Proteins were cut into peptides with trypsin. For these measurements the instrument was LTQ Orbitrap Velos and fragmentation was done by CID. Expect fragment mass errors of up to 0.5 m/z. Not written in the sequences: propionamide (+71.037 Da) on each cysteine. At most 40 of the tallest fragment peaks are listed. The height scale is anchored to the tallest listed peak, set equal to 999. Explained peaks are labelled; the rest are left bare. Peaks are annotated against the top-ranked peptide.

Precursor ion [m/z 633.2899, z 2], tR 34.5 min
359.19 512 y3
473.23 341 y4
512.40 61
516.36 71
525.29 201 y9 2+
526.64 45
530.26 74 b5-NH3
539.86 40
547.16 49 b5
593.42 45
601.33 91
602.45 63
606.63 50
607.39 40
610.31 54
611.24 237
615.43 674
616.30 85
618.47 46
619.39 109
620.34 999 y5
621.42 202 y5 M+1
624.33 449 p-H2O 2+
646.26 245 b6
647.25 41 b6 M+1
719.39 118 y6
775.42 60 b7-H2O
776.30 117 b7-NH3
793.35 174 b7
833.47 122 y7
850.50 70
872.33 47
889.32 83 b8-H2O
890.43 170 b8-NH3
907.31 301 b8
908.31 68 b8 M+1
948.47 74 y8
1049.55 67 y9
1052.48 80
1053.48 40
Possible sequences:
1. DTTDNVFNPSR [0.99]
Calculated mass: 1264.5684 Da | Error: -2.5 ppm | Intensity explained: 70% | Bond coverage: 7 of 10 | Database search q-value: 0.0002 | Observed mass: 1264.565 Da | Order not fixed by the main ion series: D1-T2, P9-R11